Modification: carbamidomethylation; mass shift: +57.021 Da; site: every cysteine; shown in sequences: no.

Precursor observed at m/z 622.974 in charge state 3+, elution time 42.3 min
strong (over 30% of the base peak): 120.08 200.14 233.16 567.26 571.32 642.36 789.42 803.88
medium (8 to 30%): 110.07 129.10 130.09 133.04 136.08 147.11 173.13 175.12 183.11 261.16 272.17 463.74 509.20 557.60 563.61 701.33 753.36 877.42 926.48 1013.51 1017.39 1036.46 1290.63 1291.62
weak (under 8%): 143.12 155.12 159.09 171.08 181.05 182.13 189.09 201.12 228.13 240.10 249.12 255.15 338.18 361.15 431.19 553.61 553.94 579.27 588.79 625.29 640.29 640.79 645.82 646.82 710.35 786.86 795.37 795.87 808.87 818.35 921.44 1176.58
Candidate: LFTSQNYSHFAPTTPR
Assignment confidence: 99%
Elemental formula: C85H123N23O25
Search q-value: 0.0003
Taxon: Brassica napus
Neutral mass: 1865.900 Da
Order not shown by the fragments: S4-Q5, P12-T14
Marked peaks: 120.08 [immonium F], 233.16 [a2], 571.32 [y5], 642.36 [y6], 803.88 [y14 2+], 789.42 [y7], 110.07 [immonium H], 261.16 [b2], 1013.51 [y9], 753.36 [y13 2+], 926.48 [y8], 175.12 [y1], 136.08 [immonium Y], 877.42 [y15 2+], 701.33 [y12-NH3 2+], 463.74 [y8 2+], 272.17 [y2], 1291.62 [y11 M+1], 1290.63 [y11], 1176.58 [y10], 588.79 [y10 2+], 795.87 [y14-NH3 2+ M+1], 640.79 [b11-NH3 2+ M+1], 795.37 [y14-NH3 2+], 255.15 [y2-NH3], 640.29 [b11-NH3 2+], 431.19 [internal-TSQN], 171.08 [internal-TS-H2O], 189.09 [internal-TS], 249.12 [internal-FT], 645.82 [y11 2+]

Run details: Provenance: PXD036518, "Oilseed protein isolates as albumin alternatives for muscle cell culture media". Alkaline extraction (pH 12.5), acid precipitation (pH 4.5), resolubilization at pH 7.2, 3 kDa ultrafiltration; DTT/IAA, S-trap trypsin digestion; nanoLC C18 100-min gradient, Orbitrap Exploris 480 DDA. The sample: organism: Brassica napus; material: rapeseed protein isolate; extract: alkaline extraction, acid precipitation, soluble at pH 7.2, ultrafiltration 3 kDa. The sample was digested using trypsin. Mass spectrometer Orbitrap Exploris 480, fragmentation HCD.